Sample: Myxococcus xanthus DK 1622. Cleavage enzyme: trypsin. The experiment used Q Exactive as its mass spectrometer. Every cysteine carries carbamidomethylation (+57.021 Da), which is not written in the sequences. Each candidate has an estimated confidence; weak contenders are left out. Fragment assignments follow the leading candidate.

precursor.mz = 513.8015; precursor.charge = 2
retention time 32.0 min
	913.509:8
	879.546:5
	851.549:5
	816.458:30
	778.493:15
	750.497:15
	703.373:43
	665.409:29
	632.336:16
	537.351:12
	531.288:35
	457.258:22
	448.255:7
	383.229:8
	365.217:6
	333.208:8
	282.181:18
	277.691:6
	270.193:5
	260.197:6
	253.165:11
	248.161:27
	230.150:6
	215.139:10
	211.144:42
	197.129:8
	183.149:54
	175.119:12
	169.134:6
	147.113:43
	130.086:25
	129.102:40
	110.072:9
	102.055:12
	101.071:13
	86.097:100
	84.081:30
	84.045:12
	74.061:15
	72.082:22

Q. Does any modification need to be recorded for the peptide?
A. No, none to report.

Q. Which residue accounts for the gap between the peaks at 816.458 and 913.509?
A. Here the gap is 97.051, a match for proline (P) with its residue mass of 97.053.

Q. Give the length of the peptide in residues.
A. 10 residues in total.

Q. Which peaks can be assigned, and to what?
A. {"74.061": "Imm-T", "86.097": "Imm-L/I", "175.119": "y1", "183.149": "a2", "211.144": "b2", "282.181": "int(PLA)", "383.229": "int(PLAT)", "448.255": "y9-18^2+", "457.258": "y9^2+", "531.288": "y5", "632.336": "y6", "703.373": "y7", "816.458": "y8", "913.509": "y9"}

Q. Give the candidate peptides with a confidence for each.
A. IPLATPGTTR
Chance of being right: 0.99
Probably mixed in: LRVPAQLTK (2+), giving y1 147.113, y2 248.161, b2 270.193, b5 537.351, b6 665.409, b7 778.493, b8 879.546